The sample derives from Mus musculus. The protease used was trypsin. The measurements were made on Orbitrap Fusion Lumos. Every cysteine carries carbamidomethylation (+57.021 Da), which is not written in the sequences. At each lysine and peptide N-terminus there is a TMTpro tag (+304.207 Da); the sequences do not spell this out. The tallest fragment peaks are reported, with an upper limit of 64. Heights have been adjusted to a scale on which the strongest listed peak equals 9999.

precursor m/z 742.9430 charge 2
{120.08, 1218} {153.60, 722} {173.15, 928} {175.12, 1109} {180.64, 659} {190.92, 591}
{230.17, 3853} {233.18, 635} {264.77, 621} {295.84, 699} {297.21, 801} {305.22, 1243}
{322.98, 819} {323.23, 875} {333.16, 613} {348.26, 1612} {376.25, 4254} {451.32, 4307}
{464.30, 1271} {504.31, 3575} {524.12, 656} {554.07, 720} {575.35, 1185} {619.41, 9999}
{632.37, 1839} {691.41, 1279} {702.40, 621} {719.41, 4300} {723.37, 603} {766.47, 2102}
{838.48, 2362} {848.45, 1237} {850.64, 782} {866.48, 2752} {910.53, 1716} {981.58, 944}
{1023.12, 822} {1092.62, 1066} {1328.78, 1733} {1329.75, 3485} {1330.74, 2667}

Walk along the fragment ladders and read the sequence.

The precursor is at m/z 742.9430, its charge is 2+, and its neutral mass is 1483.871 Da.

Series: y; read from: C-terminus; start: water plus a proton (19.018):
y1 451.32: +432.30 = K(+304.21)
y3 619.41: +168.09 = a gap consistent with A + P
y4 766.47: +147.06 = F
y6 910.53: +144.06 = a gap consistent with G + S
y7 981.58: +71.05 = A
Going from the last y ion to the whole peptide (MH+): 503.30 = a gap consistent with A + Q, after taking off the terminal +304.21

b ladder as read from the N-terminus, with a proton (1.007) as the base:
b1 376.25: +375.24 = A with the terminal +304.21
b2 504.31: +128.06 = Q
b3 575.35: +71.04 = A
b4 632.37: +57.02 = G
b5 719.41: +87.04 = S
b6 866.48: +147.07 = F
The gap from the last b ion to the whole peptide (MH+, less water) is 600.39, which corresponds to residues left unassigned

Sequence with mass gaps: AQAGSF[168.09 Da]K.

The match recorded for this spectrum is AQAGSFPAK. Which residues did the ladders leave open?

168.09 = PA (calculated 168.090)
Its calculated mass is 1483.864 Da, and the precursor gives 1483.871.

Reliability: confident
Peaks accounted for: immonium F at 120.08, intact tag at 305.22, a1 at 348.26, b1 at 376.25, y1 at 451.32, b2 at 504.31, b3 at 575.35, y3 at 619.41, b4 at 632.37, a5 at 691.41, b5 at 719.41, y4 at 766.47, a6 at 838.48, b6-H2O at 848.45, b6 at 866.48, y6 at 910.53, y7 at 981.58, y8-NH3 at 1092.62